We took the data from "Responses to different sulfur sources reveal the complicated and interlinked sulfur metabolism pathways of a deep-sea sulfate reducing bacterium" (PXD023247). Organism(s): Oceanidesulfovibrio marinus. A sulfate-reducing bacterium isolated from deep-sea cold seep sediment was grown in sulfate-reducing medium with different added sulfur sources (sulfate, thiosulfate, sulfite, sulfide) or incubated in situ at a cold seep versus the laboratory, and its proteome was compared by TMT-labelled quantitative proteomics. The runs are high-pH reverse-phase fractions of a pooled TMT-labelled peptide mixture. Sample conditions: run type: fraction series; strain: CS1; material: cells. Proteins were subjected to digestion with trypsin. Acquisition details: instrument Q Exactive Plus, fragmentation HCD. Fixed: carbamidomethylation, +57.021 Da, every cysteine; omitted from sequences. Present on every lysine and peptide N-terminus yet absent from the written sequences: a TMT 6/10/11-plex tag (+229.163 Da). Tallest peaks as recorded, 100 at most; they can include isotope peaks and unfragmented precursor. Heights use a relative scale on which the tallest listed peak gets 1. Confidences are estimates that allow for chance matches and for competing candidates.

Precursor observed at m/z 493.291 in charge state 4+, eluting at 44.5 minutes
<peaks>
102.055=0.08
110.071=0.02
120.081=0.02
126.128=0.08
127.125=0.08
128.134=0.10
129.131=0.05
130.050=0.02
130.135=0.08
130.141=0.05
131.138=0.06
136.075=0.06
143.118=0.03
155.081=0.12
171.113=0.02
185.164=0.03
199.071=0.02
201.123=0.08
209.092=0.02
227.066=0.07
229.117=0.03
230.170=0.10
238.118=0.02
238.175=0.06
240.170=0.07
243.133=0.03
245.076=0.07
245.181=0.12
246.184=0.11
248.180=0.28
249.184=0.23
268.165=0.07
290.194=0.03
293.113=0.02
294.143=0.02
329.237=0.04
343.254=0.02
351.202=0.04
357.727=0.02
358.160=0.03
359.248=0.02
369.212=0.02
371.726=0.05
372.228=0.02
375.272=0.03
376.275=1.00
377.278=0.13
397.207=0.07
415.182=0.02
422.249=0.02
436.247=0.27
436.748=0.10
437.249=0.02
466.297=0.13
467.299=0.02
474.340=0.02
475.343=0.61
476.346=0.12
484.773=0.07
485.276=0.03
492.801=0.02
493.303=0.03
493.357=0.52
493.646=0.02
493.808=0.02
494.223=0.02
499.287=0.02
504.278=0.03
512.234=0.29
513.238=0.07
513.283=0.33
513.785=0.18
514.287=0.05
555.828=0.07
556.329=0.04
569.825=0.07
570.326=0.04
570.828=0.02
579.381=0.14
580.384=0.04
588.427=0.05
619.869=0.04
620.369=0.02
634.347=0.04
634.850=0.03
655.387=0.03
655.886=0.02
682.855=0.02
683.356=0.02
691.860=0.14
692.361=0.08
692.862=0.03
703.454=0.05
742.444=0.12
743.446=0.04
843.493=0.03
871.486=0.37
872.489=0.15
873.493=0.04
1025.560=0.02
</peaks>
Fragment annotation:
376.275: y1 +K
475.343: y2 +V
238.175: y2²⁺
588.427: y3 +L
703.454: y4 +D
329.237: b1 +V
466.297: b2 +H
579.381: b3 +I
290.194: b3²⁺
742.444: b4 +Y
371.726: b4²⁺
871.486: b5 +E
436.247: b5²⁺
484.773: b6²⁺ +P
1025.560: b7 +G
513.283: b7²⁺
569.825: b8²⁺ +L
634.347: b9²⁺ +E
691.860: b10²⁺ +D
359.248: y1-NH3
504.278: b7-H2O²⁺
682.855: b10-H2O²⁺
843.493: a5
143.118: int(GL-CO)
155.081: int(PG)
171.113: int(GL)
201.123: int(DL-CO)
227.066: int(ED-H2O)
229.117: int(DL)
243.133: int(LE)
245.076: int(ED)
268.165: int(PGL)
293.113: int(YE)
358.160: int(LED)
397.207: int(EPGL)
415.182: int(GLED)
512.234: int(PGLED)
102.055: E immonium
110.071: H immonium
136.075: Y immonium
230.170: intact tag
126.128: reporter ion
127.125: reporter ion
128.134: reporter ion
129.131: reporter ion
130.135: reporter ion
130.141: reporter ion
131.138: reporter ion
372.228: b4²⁺ isotope
377.278: y1 isotope
436.748: b5²⁺ isotope
437.249: b5²⁺ 2nd isotope
467.299: b2 isotope
476.346: y2 isotope
485.276: b6²⁺ isotope
513.238: int(PGLED) isotope
513.785: b7²⁺ isotope
514.287: b7²⁺ 2nd isotope
570.326: b8²⁺ isotope
570.828: b8²⁺ 2nd isotope
580.384: b3 isotope
634.850: b9²⁺ isotope
683.356: b10-H2O²⁺ isotope
692.361: b10²⁺ isotope
692.862: b10²⁺ 2nd isotope
743.446: b4 isotope
872.489: b5 isotope
873.493: b5 2nd isotope
Likeliest peptide: VHIYEPGLEDLVK
P(correct): 0.99
Competing matches: n/a
Formula: C86[13C]8H150N18[15N]2O25; Explained intensity: 77%; Bonds covered: 12 of 12; Protein: UDP-glucose 6-dehydrogenase (DQK91_06730, A0A6P1ZMD2); Position in protein: 44-56; Organism: Oceanidesulfovibrio marinus; Precursor neutral mass: 1969.135 Da